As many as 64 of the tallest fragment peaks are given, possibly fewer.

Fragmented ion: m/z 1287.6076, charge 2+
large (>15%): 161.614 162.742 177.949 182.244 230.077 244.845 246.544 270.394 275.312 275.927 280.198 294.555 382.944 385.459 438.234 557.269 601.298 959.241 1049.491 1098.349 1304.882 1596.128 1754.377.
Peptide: NDGVTAQVQQNEGAIGYVEYGYAK (confidence 60%)
Measured neutral mass: 2573.201 Da
Fragment assignments: 230.077 = b2 | 438.234 = y4 | 601.298 = y5 | 1049.491 = y9

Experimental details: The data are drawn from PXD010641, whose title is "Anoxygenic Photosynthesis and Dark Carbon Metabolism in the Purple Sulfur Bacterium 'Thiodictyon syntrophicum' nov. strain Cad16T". The sample was obtained from Candidatus Thiodictyon syntrophicum str. Cad16. Experimental condition: strain: Cad16T; genome: GCA_002813775.1; material: cells from in situ dialysis bag culture; medium: autotrophic Pfennig's medium II; setting: Lake Cadagno chemocline, in situ. Digest: trypsin. Setup: Q Exactive, HCD.